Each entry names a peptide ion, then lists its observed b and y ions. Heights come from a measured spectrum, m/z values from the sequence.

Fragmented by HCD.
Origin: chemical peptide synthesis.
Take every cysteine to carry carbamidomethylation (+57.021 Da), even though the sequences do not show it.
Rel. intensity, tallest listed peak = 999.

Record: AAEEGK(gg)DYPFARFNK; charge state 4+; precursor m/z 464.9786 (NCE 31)
143.081 | 380 b2,
147.113 | 160 y1,
261.156 | 60 y2,
272.124 | 80 b3,
293.833 | 50 y7³⁺,
318.185 | 20 y5²⁺,
391.719 | 70 y6²⁺,
401.167 | 30 b4,
440.245 | 999 y7²⁺,
458.188 | 20 b5,
467.242 | 100 y10³⁺,
486.249 | 80 y11³⁺,
521.777 | 440 y8²⁺,
529.263 | 60 y12³⁺,
564.325 | 50 y4,
572.278 | 40 y13³⁺,
579.291 | 370 y9²⁺,
595.957 | 70 y14³⁺,
635.362 | 210 y5,
700.359 | 140 y10²⁺,
728.870 | 280 y11²⁺,
782.431 | 250 y6,
793.392 | 220 y12²⁺,
815.353 | 30 b7,
857.913 | 30 y13²⁺,
879.484 | 340 y7,
1042.547 | 60 y8,
1157.574 | 50 y9

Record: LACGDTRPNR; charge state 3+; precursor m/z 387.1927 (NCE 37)
175.119 | 300 y1,
185.128 | 70 b2,
193.611 | 20 y3²⁺,
271.662 | 30 y4²⁺,
289.162 | 40 y2,
322.185 | 999 y5²⁺,
379.699 | 20 y6²⁺,
386.215 | 509 y3,
408.210 | 70 y7²⁺,
488.225 | 230 y8²⁺,
523.743 | 210 y9²⁺,
758.390 | 20 y6

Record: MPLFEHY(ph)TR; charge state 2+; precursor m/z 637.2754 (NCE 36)
175.119 | 200 y1,
229.101 | 100 b2,
276.167 | 100 y2,
328.631 | 160 y4²⁺,
342.185 | 450 b3,
393.153 | 60 y5²⁺,
466.687 | 260 y6²⁺,
489.253 | 40 b4,
519.196 | 230 y3,
523.229 | 230 y7²⁺,
571.755 | 480 y8²⁺,
656.255 | 729 y4,
785.298 | 190 y5,
932.366 | 999 y6,
1045.450 | 470 y7,
1142.503 | 220 y8

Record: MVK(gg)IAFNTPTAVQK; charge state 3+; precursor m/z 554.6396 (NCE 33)
147.113 | 110 y1,
231.116 | 140 b2,
275.171 | 150 y2,
322.192 | 280 y6²⁺,
372.716 | 20 y7²⁺,
374.240 | 130 y3,
445.277 | 120 y4,
473.254 | 130 b3,
546.325 | 220 y5,
586.338 | 70 b4,
643.377 | 999 y6,
657.375 | 90 b5,
716.401 | 20 y12²⁺,
744.425 | 150 y7,
804.444 | 80 b6,
858.468 | 90 y8,
918.487 | 40 b7,
1005.536 | 20 y9,
1076.573 | 50 y10

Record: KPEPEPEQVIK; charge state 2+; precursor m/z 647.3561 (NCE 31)
147.113 | 579 y1,
226.155 | 390 b2,
260.197 | 380 y2,
355.198 | 420 b3,
357.213 | 30 y6²⁺,
359.265 | 90 y3,
404.198 | 60 b7²⁺,
468.227 | 250 b8²⁺,
470.261 | 320 y8²⁺,
487.324 | 90 y4,
517.761 | 220 b9²⁺,
534.782 | 30 y9²⁺,
574.303 | 70 b10²⁺,
581.293 | 210 b5,
583.309 | 330 y10²⁺,
713.419 | 360 y6,
807.388 | 140 b7,
842.462 | 50 y7,
935.447 | 340 b8,
939.515 | 999 y8,
1034.515 | 500 b9,
1068.557 | 240 y9,
1147.599 | 280 b10,
1165.610 | 410 y10

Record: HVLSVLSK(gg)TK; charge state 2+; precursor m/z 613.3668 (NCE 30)
147.113 | 80 y1,
237.135 | 639 b2,
248.160 | 50 y2,
350.219 | 100 b3,
437.251 | 30 b4,
490.298 | 50 y3,
536.319 | 40 b5,
540.314 | 20 b9²⁺,
577.330 | 100 y4,
649.403 | 40 b6,
690.414 | 120 y5,
736.435 | 20 b7,
789.483 | 80 y6,
876.515 | 290 y7,
989.599 | 999 y8,
1079.621 | 20 b9,
1088.667 | 190 y9

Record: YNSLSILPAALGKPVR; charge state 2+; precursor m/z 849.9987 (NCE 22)
175.119 | 20 y1,
278.114 | 70 b2,
365.146 | 70 b3,
371.240 | 100 y3,
478.230 | 40 b4,
499.335 | 20 y4,
556.357 | 60 y5,
565.262 | 50 b5,
567.872 | 10 y11²⁺,
611.388 | 40 y12²⁺,
667.930 | 40 y13²⁺,
669.441 | 30 y6,
678.346 | 110 b6,
711.446 | 150 y14²⁺,
740.478 | 20 y7,
768.467 | 30 y15²⁺,
791.430 | 100 b7,
811.515 | 20 y8,
908.568 | 999 y9,
1021.652 | 350 y10,
1030.557 | 20 b10,
1134.736 | 110 y11,
1143.641 | 10 b11,
1221.768 | 180 y12,
1328.757 | 20 b13,
1334.852 | 20 y13,
1421.884 | 30 y14

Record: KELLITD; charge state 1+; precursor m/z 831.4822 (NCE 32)
235.092 | 100 y2,
258.145 | 370 b2,
371.229 | 719 b3,
484.313 | 999 b4,
597.397 | 919 b5,
698.445 | 190 b6

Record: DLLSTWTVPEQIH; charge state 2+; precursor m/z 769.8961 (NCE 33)
156.077 | 230 y1,
229.118 | 529 b2,
269.161 | 100 y2,
342.202 | 220 b3,
397.219 | 70 y3,
429.234 | 60 b4,
526.262 | 40 y4,
530.282 | 10 b5,
623.315 | 999 y5,
722.383 | 150 y6,
823.431 | 170 y7,
1009.510 | 110 y8,
1110.558 | 40 y9,
1197.590 | 60 y10

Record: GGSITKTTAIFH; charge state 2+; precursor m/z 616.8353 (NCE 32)
156.077 | 999 y1,
202.082 | 90 b3,
303.145 | 420 y2,
315.166 | 30 b4,
409.224 | 30 b9²⁺,
416.214 | 110 b5,
459.756 | 50 y8²⁺,
487.266 | 50 y4,
516.298 | 50 y9²⁺,
544.309 | 40 b6,
559.814 | 40 y10²⁺,
588.314 | 90 y5,
645.357 | 60 b7,
689.362 | 200 y6,
746.404 | 30 b8,
817.457 | 250 y7,
918.504 | 220 y8,
930.525 | 130 b10,
1031.588 | 20 y9,
1077.594 | 100 b11

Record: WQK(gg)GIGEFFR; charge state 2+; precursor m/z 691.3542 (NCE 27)
175.119 | 70 y1,
315.145 | 290 b2,
322.187 | 70 y2,
469.256 | 140 y3,
534.285 | 200 y8²⁺,
557.283 | 340 b3,
598.298 | 190 y4,
614.305 | 20 b4,
655.320 | 609 y5,
727.389 | 100 b5,
768.404 | 140 y6,
784.410 | 20 b6,
825.425 | 999 y7,
913.453 | 30 b7,
1060.521 | 10 b8,
1067.563 | 989 y8,
1195.622 | 80 y9,
1207.589 | 40 b9

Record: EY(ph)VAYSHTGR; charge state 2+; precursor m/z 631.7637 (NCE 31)
175.119 | 170 y1,
232.140 | 170 y2,
333.188 | 250 y3,
360.675 | 40 y6²⁺,
373.080 | 440 b2,
396.193 | 170 y7²⁺,
445.728 | 150 y8²⁺,
470.247 | 370 y4,
472.148 | 210 b3,
543.185 | 180 b4,
557.279 | 999 y5,
567.242 | 50 y9²⁺,
720.342 | 869 y6,
791.379 | 979 y7,
890.448 | 470 y8,
1133.478 | 30 y9

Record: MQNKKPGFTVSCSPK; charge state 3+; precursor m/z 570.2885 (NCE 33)
147.113 | 240 y1,
244.166 | 546 y2,
260.106 | 466 b2,
331.198 | 146 y3,
374.149 | 67 b3,
463.226 | 40 y8²⁺,
466.245 | 40 b8²⁺,
491.228 | 146 y4,
516.768 | 53 b9²⁺,
540.263 | 200 y10²⁺,
578.260 | 706 y5,
604.311 | 253 y11²⁺,
630.339 | 67 b5,
668.358 | 120 y12²⁺,
677.329 | 413 y6,
725.380 | 440 y13²⁺,
733.350 | 67 b13²⁺,
778.376 | 453 y7,
781.876 | 80 b14²⁺,
784.413 | 27 b7,
789.409 | 120 y14²⁺,
925.445 | 107 y8,
931.482 | 27 b8,
982.466 | 160 y9,
1079.519 | 999 y10,
1207.614 | 107 y11

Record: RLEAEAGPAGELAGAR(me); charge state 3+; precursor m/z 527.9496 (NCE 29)
189.135 | 60 y1,
251.161 | 30 y5²⁺,
260.172 | 20 y2,
300.161 | 40 b5²⁺,
317.193 | 300 y3,
335.680 | 60 b6²⁺,
364.190 | 80 b7²⁺,
388.230 | 490 y4,
399.235 | 30 b3,
412.717 | 160 b8²⁺,
428.238 | 340 y9²⁺,
448.235 | 100 b9²⁺,
456.749 | 50 y10²⁺,
470.272 | 50 b4,
476.746 | 70 b10²⁺,
501.314 | 390 y5,
541.267 | 50 b11²⁺,
599.315 | 220 b5,
630.357 | 140 y6,
670.352 | 170 b6,
687.378 | 659 y7,
727.373 | 999 b7,
758.416 | 250 y8,
855.468 | 80 y9,
895.463 | 170 b9,
912.490 | 30 y10,
952.485 | 130 b10,
1081.527 | 270 b11